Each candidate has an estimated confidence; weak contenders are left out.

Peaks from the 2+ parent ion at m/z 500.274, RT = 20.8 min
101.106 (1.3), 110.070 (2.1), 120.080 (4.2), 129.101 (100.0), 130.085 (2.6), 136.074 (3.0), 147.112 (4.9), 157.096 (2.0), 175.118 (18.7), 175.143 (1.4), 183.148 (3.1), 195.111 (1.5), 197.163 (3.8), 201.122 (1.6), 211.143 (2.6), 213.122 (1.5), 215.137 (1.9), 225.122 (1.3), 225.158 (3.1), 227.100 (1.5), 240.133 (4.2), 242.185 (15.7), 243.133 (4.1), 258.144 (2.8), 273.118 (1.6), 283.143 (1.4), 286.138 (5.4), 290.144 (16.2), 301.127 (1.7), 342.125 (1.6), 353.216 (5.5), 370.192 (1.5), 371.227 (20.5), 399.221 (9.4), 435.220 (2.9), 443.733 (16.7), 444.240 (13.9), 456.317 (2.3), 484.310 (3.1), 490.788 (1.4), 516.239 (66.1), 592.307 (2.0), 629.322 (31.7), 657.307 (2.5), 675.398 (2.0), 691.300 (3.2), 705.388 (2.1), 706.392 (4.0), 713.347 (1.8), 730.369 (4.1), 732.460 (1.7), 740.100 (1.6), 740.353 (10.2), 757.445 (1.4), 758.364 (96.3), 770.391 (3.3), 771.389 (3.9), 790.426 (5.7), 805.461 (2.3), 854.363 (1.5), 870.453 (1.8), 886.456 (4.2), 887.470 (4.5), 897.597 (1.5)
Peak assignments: 101.106 Imm-K | 175.118 y1 | 183.148 IP-CO internal | 211.143 IP internal | 215.137 EI-CO internal | 225.122 EI-H2O internal | 225.158 b2-NH3 | 227.100 PE internal | 240.133 KE-H2O internal | 242.185 b2 | 243.133 EI internal | 258.144 KE internal | 273.118 y2-NH3 | 290.144 y2 | 342.125 PED internal | 353.216 b3-H2O | 371.227 b3 | 435.220 y7-NH3²⁺ | 443.733 y7²⁺ | 456.317 a4 | 484.310 b4 | 516.239 y4 | 629.322 y5 | 740.353 y6-H2O | 758.364 y6 | 886.456 y7
Best candidate: LKEIPEDR 0.99
Molecular formula: C43H74N12O15
Neutral mass: 998.533 Da
Order taken from the database: P5-E6

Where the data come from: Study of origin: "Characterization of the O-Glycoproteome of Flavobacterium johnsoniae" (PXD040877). Origin (species): Flavobacterium johnsoniae UW101. The study characterises the O-glycoproteome of the gliding Bacteroidota bacterium Flavobacterium johnsoniae, identifying glycosylation sites and the major glycan structure. Cells were fractionated into membrane (cell envelope), soluble and culture fluid fractions. Each fraction was separated by SDS-PAGE into 12 bands and analysed. Protein cleavage by trypsin. The instrument in this experiment was Orbitrap Fusion Lumos.